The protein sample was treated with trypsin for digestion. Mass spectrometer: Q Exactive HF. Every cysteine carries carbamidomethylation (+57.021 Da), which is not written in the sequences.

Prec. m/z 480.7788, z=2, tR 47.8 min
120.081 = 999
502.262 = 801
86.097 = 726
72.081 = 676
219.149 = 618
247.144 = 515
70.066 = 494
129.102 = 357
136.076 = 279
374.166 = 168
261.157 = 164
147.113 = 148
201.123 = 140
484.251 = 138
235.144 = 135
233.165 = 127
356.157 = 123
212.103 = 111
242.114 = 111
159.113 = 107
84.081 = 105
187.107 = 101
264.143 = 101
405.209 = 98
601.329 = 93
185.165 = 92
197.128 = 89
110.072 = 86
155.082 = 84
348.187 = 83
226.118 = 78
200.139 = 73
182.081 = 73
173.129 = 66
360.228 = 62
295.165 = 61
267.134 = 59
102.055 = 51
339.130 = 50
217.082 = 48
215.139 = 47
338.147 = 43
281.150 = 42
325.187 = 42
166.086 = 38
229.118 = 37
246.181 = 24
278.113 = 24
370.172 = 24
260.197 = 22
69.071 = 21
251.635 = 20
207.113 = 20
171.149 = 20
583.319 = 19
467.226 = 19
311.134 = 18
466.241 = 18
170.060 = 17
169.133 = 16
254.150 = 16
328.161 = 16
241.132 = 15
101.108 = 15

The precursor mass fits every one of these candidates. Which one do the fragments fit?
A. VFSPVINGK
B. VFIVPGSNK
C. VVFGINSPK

Answer: B
Tally of matched b and y ions: 2 for A, 9 for B and 1 for C.

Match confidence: secure
Peak annotations:
* 147.113 = y1
* 261.157 = y2
* 348.187 = y3
* 405.209 = y4
* 502.262 = y5
* 251.635 = y5++
* 601.329 = y6
* 247.144 = b2
* 360.228 = b3
* 129.102 = y1-H2O
* 484.251 = y5-H2O
* 583.319 = y6-H2O
* 219.149 = a2
* 155.082 = int(PG)
* 169.133 = int(VP-CO)
* 197.128 = int(VP)
* 242.114 = int(PGS)
* 254.150 = int(VPG)
* 356.157 = int(PGSN)
* 70.066 = immonium P
* 72.081 = immonium V
* 84.081 = immonium K-NH3
* 86.097 = immonium L/I
* 101.108 = immonium K
* 120.081 = immonium F